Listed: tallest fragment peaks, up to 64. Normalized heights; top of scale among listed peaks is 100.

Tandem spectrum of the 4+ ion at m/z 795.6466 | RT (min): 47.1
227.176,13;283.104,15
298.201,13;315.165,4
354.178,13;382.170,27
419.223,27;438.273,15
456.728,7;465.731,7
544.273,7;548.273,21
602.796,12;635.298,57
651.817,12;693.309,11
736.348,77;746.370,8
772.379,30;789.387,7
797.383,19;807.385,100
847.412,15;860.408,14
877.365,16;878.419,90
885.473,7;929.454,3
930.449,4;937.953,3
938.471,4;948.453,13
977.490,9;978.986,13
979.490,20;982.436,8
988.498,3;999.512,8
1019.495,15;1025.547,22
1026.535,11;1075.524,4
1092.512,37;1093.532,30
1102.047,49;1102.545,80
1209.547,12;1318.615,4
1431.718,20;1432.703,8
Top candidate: KSISSDQTTANANIKEGQTIDVAATSESNAK
Match confidence: confident, 99%
Other possibilities: none close
Mods: none
Monoisotopic mass: 3178.5590 Da
Precursor mass error: -0.5 ppm
Explained intensity: 72%
Bond coverage: 15 of 30
Fragment matches:
* 315.17 = y3-NH3
* 419.22 = y4
* 465.73 = b9-H2O++
* 548.27 = y5
* 602.80 = b12++
* 635.30 = y6
* 736.35 = y7
* 746.37 = b7
* 789.39 = y8-H2O
* 807.39 = y8
* 847.41 = b8
* 860.41 = y9-H2O
* 878.42 = y9
* 930.45 = b9-H2O
* 948.45 = b9
* 977.49 = y10
* 978.99 = b19-H2O++
* 979.49 = b19-NH3++
* 988.50 = y19++
* 1019.50 = b10
* 1092.51 = y11
* 1093.53 = b21-NH3++
* 1102.05 = b21++
* 1102.55 = b21++ iso1
* 1318.62 = b13
* 1431.72 = b14

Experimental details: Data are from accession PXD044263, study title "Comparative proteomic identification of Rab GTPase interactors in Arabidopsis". Organism(s): Arabidopsis thaliana. Conditions of this sample: strain: Col-0; material: roots; treatment: naphthyl acetic acid; dose: 5 µM; time: 3 days after treatment (17 days growth); medium: 0.3x Murashige and Skoog, 1% sucrose, liquid; extract: anti-GFP co-immunoprecipitation of crosslinked microsomes. Cleaved with trypsin. Spectra from Q Exactive.